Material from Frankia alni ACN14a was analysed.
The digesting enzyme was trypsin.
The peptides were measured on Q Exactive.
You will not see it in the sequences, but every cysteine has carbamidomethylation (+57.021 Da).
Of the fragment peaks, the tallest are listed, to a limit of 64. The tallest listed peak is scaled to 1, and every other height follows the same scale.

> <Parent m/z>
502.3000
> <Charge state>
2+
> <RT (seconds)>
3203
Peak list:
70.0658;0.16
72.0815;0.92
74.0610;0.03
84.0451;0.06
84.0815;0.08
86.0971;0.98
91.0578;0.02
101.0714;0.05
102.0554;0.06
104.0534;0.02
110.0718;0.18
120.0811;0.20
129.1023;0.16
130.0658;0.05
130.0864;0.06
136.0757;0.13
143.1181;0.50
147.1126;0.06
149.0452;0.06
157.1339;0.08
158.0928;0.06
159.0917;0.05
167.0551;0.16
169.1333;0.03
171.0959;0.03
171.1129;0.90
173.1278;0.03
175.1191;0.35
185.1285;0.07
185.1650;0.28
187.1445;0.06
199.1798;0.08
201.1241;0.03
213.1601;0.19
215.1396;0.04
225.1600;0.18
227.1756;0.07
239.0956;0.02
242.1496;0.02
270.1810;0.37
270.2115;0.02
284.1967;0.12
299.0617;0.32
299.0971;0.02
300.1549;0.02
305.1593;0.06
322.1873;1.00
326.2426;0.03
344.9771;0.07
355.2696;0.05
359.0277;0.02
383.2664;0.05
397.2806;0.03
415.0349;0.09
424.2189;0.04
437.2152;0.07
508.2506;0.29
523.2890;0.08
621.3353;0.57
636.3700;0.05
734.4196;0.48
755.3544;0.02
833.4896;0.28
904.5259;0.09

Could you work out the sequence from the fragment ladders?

For the precursor at m/z 502.3000 in charge state 2+, the neutral mass is 1002.585 Da.

y ladder as read from the C-terminus, with water plus a proton (19.018) as the base:
y1 175.1191: +156.1013 = R
y2 322.1873: +147.0682 = F
y3 437.2152: +115.0279 = D
y4 508.2506: +71.0354 = A
y5 621.3353: +113.0847 = L/I
y6 734.4196: +113.0843 = L/I
y7 833.4896: +99.0700 = V
y8 904.5259: +71.0363 = A
The whole peptide (MH+) lies 99.07 above the last y ion, matching V

b ions read from the N-terminal end; the starting point is a proton (1.007):
b2 171.1129: +170.1056 = a gap (could be A + V, or G + L/I, in either order)
b3 270.1810: +99.0681 = V
b4 383.2664: +113.0854 = L/I

The peptide matched here is VAVLLADFR; its mass is calculated as 1002.586 Da. Caveat: nothing in these steps tells L from I.

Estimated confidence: confident
Ions assigned: 72.0815 (imm. V), 86.0971 (imm. L/I), 120.0811 (imm. F), 143.1181 (a2), 157.1339 (internal-LA-28), 158.0928 (y1-17), 171.1129 (b2), 175.1191 (y1), 185.1285 (internal-LA), 185.1650 (internal-VL-28), 199.1798 (internal-LL-28), 213.1601 (internal-VL), 227.1756 (internal-LL), 270.1810 (b3), 284.1967 (internal-AVL), 300.1549 (internal-LAD), 305.1593 (y2-17), 322.1873 (y2), 326.2426 (internal-VLL), 355.2696 (a4), 383.2664 (b4), 397.2806 (internal-AVLL), 437.2152 (y3), 508.2506 (y4), 621.3353 (y5), 734.4196 (y6), 833.4896 (y7), 904.5259 (y8)